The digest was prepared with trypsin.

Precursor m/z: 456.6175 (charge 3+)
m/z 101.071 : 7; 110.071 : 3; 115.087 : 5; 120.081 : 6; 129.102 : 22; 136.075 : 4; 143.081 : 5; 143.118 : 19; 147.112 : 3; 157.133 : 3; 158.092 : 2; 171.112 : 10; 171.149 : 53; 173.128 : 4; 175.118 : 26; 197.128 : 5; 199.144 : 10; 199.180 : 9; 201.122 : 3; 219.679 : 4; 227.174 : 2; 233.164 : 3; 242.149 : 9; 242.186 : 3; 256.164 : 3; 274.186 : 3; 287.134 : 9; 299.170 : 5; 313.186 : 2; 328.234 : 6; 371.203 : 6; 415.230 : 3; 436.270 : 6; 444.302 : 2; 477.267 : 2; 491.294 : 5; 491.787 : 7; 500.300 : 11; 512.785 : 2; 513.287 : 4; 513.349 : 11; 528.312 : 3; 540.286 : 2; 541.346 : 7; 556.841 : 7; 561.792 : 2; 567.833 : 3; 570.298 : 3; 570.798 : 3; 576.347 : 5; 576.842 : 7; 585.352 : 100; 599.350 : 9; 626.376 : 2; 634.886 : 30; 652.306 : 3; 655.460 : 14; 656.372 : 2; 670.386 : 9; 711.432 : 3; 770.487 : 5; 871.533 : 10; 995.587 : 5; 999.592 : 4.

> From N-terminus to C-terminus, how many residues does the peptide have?
12 residues long.

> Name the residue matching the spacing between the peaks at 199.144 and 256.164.
The gap equals 57.020 and corresponds to glycine (G), which has a residue mass of 57.021.

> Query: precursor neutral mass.
1366.831 Da = 3 × (m/z − 1.00728).

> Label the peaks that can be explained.
| m/z | ion |
|---|---|
| 101.071 | immonium Q |
| 143.118 | internal GL-CO |
| 158.092 | y(1)-NH3 |
| 171.112 | internal GL |
| 171.149 | a(2) |
| 175.118 | y(1) |
| 199.144 | b(2) |
| 242.149 | internal LQ |
| 242.186 | internal LK |
| 256.164 | b(3) |
| 299.170 | internal GLQ |
| 328.234 | y(5)(2+) |
| 436.270 | y(7)(2+) |
| 491.294 | y(8)-H2O(2+) |
| 491.787 | y(8)-NH3(2+) |
| 500.300 | y(8)(2+) |
| 513.349 | y(4) |
| 556.841 | y(9)(2+) |
| 576.347 | y(10)-H2O(2+) |
| 576.842 | y(10)-NH3(2+) |
| 585.352 | y(10)(2+) |
| 626.376 | y(11)-NH3(2+) |
| 634.886 | y(11)(2+) |
| 655.460 | y(5) |
| 770.487 | y(6) |
| 871.533 | y(7) |
| 999.592 | y(8) |

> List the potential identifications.
VVGLQTDK[+14.0157]PLKR
Confidence: 90%

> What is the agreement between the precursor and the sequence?
The computed m/z is 456.6172; the error is therefore +0.8 ppm.

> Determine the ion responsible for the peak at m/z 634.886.
m/z 634.886 represents y(11)(2+), namely the last 11 residues (VGLQTDKPLKR), charge 2+.

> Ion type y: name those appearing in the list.
y1, y4, y5, y6, y7, y8, y9, y10 and y11.